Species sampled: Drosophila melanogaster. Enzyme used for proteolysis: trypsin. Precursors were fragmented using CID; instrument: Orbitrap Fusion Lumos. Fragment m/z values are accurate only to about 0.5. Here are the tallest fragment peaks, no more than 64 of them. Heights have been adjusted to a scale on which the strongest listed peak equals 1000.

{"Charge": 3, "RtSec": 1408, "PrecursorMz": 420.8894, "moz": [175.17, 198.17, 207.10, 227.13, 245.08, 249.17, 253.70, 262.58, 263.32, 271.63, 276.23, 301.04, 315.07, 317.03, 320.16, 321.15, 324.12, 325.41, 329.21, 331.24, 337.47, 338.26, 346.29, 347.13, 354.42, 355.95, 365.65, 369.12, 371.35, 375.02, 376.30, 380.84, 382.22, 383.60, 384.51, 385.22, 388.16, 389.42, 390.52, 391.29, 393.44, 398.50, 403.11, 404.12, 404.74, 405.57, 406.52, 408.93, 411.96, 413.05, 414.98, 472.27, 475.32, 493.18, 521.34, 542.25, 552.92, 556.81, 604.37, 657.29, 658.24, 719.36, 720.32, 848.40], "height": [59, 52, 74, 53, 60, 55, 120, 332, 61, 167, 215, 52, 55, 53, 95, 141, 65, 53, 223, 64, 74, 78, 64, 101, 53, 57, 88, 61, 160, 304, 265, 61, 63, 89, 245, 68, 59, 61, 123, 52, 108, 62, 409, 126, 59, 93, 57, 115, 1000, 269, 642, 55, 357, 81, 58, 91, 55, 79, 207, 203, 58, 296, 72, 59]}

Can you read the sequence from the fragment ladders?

The 3+ precursor at m/z 420.8894 corresponds to a neutral mass of 1259.646 Da.

y-ion ladder, read starting at the C-terminus, from H2O plus a proton (19.018):
y1 175.17: +156.15 = R
y2 276.23: +101.06 = T
y4 542.25: +266.02 = a gap that fits C + Y, or E + H (order open)
y5 657.29: +115.04 = D
MH+ minus the last y ion: 603.36 = a gap that fits L/I + W, after taking off the terminal +304.21 (order open)

b fragments, read from the N-terminus, starting with one proton (1.007):
b1 376.30: +375.29 = A with the terminal +304.21
b2 475.32: +99.02 = V
b3 604.37: +129.05 = E
b4 719.36: +114.99 = D
b5 848.40: +129.04 = E
Mass difference, last b ion to MH+ minus H2O: 394.24 = a gap, not read here

Between the cleavages of b 848.40 and y 276.23, by the precursor mass: 137.03 = H

We match the spectrum to [+304.2071]-AVEDEHTR, calculated mass 1259.643 Da.

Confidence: 99%
Ions assigned: [(175.17, "y1+"), (207.10, "y3++"), (271.63, "y4++"), (276.23, "y2+"), (320.16, "y5-H2O++"), (329.21, "y5++"), (376.30, "b1+"), (414.98, "precursor-H2O+++"), (475.32, "b2+"), (493.18, "b6++"), (542.25, "y4+"), (604.37, "b3+"), (657.29, "y5+"), (658.24, "y5+ M+1"), (719.36, "b4+"), (720.32, "b4+ M+1"), (848.40, "b5+")]